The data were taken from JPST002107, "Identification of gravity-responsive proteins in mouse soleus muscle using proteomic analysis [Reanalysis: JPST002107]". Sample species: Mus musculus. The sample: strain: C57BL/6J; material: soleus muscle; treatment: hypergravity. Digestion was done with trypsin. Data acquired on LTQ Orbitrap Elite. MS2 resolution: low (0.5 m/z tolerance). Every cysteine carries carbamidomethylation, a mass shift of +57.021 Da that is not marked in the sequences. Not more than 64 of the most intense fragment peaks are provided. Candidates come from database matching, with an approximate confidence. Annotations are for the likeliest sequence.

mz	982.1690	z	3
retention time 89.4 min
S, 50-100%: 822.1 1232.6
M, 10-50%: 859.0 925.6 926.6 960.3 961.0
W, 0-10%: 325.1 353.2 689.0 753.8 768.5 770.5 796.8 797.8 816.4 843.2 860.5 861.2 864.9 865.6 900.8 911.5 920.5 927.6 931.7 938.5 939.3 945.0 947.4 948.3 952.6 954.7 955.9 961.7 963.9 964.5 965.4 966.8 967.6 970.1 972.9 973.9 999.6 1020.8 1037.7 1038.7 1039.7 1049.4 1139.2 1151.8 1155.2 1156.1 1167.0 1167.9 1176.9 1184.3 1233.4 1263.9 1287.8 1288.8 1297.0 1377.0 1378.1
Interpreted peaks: 768.5 is y14^2; 860.5 is y16^2; 1155.2 is y21^2; 1232.6 is y23^2; 822.1 is y23^3; 353.2 is b4; 859.0 is y24-18^3
Candidates:
  [Gln->pyro-Glu]-QAGIEPGPDTYLALLNAHAERGDIGQVR, high
Error: +0.4 ppm | Share of listed intensity explained: 43% | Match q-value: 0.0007 | Protein's organism: Mus musculus | Measured neutral mass: 2943.485 Da | Order not fixed by the main ion series: Q1-I4, P6-G7, P8-L12, A13-L14, L15-R28